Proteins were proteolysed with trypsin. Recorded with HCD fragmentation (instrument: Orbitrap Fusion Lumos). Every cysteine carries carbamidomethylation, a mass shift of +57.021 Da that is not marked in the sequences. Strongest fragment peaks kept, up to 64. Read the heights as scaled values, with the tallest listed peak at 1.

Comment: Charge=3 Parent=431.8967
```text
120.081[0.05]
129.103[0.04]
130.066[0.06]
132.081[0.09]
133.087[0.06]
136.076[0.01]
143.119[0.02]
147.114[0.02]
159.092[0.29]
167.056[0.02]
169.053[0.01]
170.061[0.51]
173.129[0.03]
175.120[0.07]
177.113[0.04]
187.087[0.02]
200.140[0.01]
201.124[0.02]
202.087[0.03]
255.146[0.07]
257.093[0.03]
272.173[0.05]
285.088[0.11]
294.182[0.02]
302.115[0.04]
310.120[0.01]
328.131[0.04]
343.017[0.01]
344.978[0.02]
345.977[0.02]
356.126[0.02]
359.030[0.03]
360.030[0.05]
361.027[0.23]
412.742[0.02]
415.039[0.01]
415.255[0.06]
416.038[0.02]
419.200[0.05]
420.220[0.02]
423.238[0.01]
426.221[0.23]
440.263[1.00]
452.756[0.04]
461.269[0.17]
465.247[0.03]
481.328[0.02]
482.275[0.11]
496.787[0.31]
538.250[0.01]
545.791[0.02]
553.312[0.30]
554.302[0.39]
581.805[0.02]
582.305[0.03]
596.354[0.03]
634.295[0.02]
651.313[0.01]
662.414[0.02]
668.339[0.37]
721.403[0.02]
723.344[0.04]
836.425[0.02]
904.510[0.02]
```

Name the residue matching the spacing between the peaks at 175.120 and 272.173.
A difference of 97.053 is observed; it matches proline (P), residue mass 97.053.

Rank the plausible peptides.
* WDAPLRDPAPR 99%

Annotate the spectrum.
imm(W) (159.092) | y1 (175.120) | y2-NH3 (255.146) | y2 (272.173) | b2 (302.115) | y7++ (412.742) | b7-NH3++ (419.200) | y4-NH3 (423.238) | p-NH3+++ (426.221) | y4 (440.263) | y8-NH3++ (452.756) | y8++ (461.269) | internal PLRD (482.275) | y9++ (496.787) | y10-NH3++ (545.791) | y10++ (554.302) | y8-NH3 (904.510)